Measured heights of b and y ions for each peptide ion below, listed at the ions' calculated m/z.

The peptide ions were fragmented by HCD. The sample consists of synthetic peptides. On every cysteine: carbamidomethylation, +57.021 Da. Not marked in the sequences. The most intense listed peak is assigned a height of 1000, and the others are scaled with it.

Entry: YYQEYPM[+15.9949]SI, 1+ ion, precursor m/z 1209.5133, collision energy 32
219.134, 20 [y2]
327.134, 90 [b2]
366.169, 110 [y3]
455.193, 150 [b3]
463.222, 1000 [y4]
584.235, 180 [b4]
626.285, 130 [y5]
747.298, 30 [b5]

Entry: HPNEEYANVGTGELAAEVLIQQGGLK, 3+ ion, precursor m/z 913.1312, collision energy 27
147.113, 135 [y1]
235.119, 135 [b2]
260.197, 41 [y2]
317.218, 108 [y3]
374.240, 284 [y4]
478.204, 27 [b4]
502.298, 378 [y5]
527.733, 95 [b9 2+]
556.244, 81 [b10 2+]
606.768, 135 [b11 2+]
607.247, 108 [b5]
630.357, 567 [y6]
635.278, 27 [b12 2+]
699.800, 419 [b13 2+]
743.441, 1000 [y7]
756.342, 338 [b14 2+]
770.310, 122 [b6]
791.860, 487 [b15 2+]
827.379, 311 [b16 2+]
841.348, 149 [b7]
856.525, 852 [y8]
891.900, 338 [b17 2+]
941.434, 230 [b18 2+]
955.390, 311 [b8]
955.594, 541 [y9]
997.976, 108 [b19 2+]
1054.459, 662 [b9]
1084.636, 487 [y10]
1111.480, 149 [b10]
1155.673, 595 [y11]
1212.528, 135 [b11]
1226.710, 446 [y12]
1239.598, 27 [b24 2+]
1269.549, 68 [b12]
1339.794, 95 [y13]
1398.592, 216 [b13]
1511.676, 95 [b14]
1525.858, 27 [y15]
1582.713, 54 [b15]

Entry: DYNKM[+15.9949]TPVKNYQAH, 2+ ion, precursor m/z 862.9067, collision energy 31
156.077, 1000 [y1]
227.114, 380 [y2]
279.098, 170 [b2]
393.140, 110 [b3]
518.236, 130 [y4]
632.279, 160 [y5]
666.840, 170 [y11 2+]
723.862, 140 [y12 2+]
760.374, 110 [y6]
769.319, 170 [b6]
805.393, 220 [y13 2+]
956.495, 680 [y8]
965.440, 120 [b8]
1057.542, 290 [y9]
1204.578, 230 [y10]

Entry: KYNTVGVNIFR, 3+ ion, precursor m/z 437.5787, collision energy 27
136.074, 10 [imm. Y]
175.119, 130 [y1]
218.139, 10 [y3 2+]
275.161, 20 [y4 2+]
292.166, 30 [b2]
303.666, 10 [b5 2+]
322.187, 370 [y2]
332.177, 40 [b6 2+]
406.208, 50 [b3]
435.271, 280 [y3]
507.256, 470 [b4]
549.314, 1000 [y4]
606.325, 90 [b5]
663.346, 470 [b6]
705.404, 980 [y6]
762.414, 100 [b7]
876.457, 70 [b8]

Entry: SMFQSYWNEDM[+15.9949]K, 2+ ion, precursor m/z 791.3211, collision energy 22
147.113, 80 [y1]
219.080, 370 [b2]
294.148, 180 [y2]
366.148, 280 [b3]
409.175, 200 [y3]
494.207, 220 [b4]
538.218, 150 [y4]
581.239, 180 [b5]
608.751, 160 [y9 2+]
652.261, 430 [y5]
682.285, 1000 [y10 2+]
744.302, 120 [b6]
747.805, 40 [y11 2+]
838.340, 620 [y6]
930.381, 110 [b7]
1001.403, 400 [y7]
1044.424, 40 [b8]
1088.435, 830 [y8]
1173.467, 50 [b9]
1216.494, 270 [y9]
1288.494, 30 [b10]
1363.562, 170 [y10]
1435.529, 20 [b11]

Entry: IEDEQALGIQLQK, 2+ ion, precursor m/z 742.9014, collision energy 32
147.113, 180 [y1]
243.134, 540 [b2]
275.171, 200 [y2]
358.161, 410 [b3]
388.255, 330 [y3]
487.203, 130 [b4]
516.314, 400 [y4]
615.262, 70 [b5]
629.398, 150 [y5]
686.299, 150 [b6]
686.420, 1000 [y6]
799.504, 630 [y7]
856.405, 50 [b8]
870.541, 680 [y8]
969.489, 20 [b9]
998.599, 200 [y9]
1097.547, 20 [b10]
1127.642, 130 [y10]
1242.669, 410 [y11]
1371.711, 90 [y12]

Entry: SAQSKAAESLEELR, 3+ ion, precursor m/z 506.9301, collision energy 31
159.076, 300 [b2]
175.119, 150 [y1]
287.135, 60 [b3]
288.203, 330 [y2]
330.190, 40 [y5 2+]
373.706, 10 [y6 2+]
374.167, 20 [b4]
417.246, 350 [y3]
487.251, 80 [b10 2+]
502.262, 30 [b5]
546.288, 1000 [y4]
573.299, 160 [b6]
616.828, 190 [y11 2+]
644.336, 100 [b7]
659.372, 310 [y5]
672.836, 290 [b13 2+]
680.857, 130 [y12 2+]
716.376, 60 [y13 2+]
746.404, 450 [y6]
773.379, 90 [b8]
860.411, 120 [b9]
875.447, 180 [y7]
946.484, 210 [y8]
1017.521, 260 [y9]
1145.616, 30 [y10]
1232.648, 10 [y11]

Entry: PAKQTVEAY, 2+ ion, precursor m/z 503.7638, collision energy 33
169.097, 60 [b2]
182.081, 1000 [y1]
253.118, 340 [y2]
297.192, 110 [b3]
313.187, 30 [b6 2+]
377.708, 70 [b7 2+]
382.161, 30 [y3]
413.227, 140 [b8 2+]
425.251, 120 [b4]
526.298, 80 [b5]
625.367, 130 [b6]
754.409, 160 [b7]
825.446, 110 [b8]
838.430, 60 [y7]
909.468, 50 [y8]

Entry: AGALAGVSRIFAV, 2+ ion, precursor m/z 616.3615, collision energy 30
118.086, 60 [y1]
129.066, 60 [b2]
189.123, 140 [y2]
200.103, 400 [b3]
313.187, 250 [b4]
336.192, 20 [y3]
384.224, 160 [b5]
392.227, 80 [b9 2+]
441.246, 40 [b6]
448.769, 20 [b10 2+]
460.272, 10 [y9 2+]
516.814, 10 [y10 2+]
522.303, 30 [b11 2+]
540.314, 20 [b7]
605.377, 60 [y5]
692.409, 290 [y6]
783.447, 80 [b9]
791.477, 120 [y7]
848.499, 1000 [y8]
896.531, 140 [b10]
919.536, 780 [y9]
1032.620, 70 [y10]
1043.600, 110 [b11]
1103.657, 10 [y11]
1114.637, 30 [b12]

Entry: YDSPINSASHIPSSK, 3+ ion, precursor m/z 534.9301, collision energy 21
279.098, 370 [b2]
366.130, 100 [b3]
418.230, 60 [y4]
457.241, 20 [y9 2+]
514.262, 50 [y10 2+]
570.804, 50 [y11 2+]
619.330, 460 [y12 2+]
662.846, 1000 [y13 2+]
720.360, 290 [y14 2+]

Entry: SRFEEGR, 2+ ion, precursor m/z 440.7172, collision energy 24
175.119, 230 [y1]
232.140, 1000 [y2]
244.140, 150 [b2]
361.183, 280 [y3]
391.209, 30 [b3]
397.201, 40 [y6 2+]
490.226, 100 [y4]
520.251, 300 [b4]
637.294, 580 [y5]
649.294, 990 [b5]
706.315, 180 [b6]